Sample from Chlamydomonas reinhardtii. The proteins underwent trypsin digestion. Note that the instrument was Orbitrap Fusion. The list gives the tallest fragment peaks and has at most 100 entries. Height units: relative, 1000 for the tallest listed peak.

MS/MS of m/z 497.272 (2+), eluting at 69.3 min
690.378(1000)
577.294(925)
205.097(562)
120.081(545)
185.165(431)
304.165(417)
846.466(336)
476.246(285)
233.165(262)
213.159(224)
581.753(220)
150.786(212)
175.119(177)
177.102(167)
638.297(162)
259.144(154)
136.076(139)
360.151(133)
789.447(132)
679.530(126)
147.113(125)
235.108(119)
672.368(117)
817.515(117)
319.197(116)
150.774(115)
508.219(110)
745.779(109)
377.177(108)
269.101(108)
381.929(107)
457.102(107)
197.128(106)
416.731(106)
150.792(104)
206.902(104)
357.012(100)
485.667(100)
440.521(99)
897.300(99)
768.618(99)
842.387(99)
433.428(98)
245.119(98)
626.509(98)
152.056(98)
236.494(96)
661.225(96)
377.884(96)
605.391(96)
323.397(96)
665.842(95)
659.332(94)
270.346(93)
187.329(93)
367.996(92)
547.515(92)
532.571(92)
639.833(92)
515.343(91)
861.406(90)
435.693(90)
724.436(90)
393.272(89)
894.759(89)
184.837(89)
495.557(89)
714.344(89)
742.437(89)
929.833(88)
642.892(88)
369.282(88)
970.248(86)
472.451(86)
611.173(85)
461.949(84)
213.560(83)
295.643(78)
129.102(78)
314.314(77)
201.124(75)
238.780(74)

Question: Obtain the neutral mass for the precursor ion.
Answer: Evaluating 2 × (m/z − 1.00728) gives 992.529 Da.

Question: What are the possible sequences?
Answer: FGVLTVSDR - 99%

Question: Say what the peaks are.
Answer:
m/z 120.081: immonium F
m/z 175.119: y_1
m/z 177.102: a_2
m/z 205.097: b_2
m/z 304.165: b_3
m/z 360.151: y_3-NH3
m/z 377.177: y_3
m/z 476.246: y_4
m/z 577.294: y_5
m/z 672.368: y_6-H2O
m/z 690.378: y_6
m/z 789.447: y_7
m/z 846.466: y_8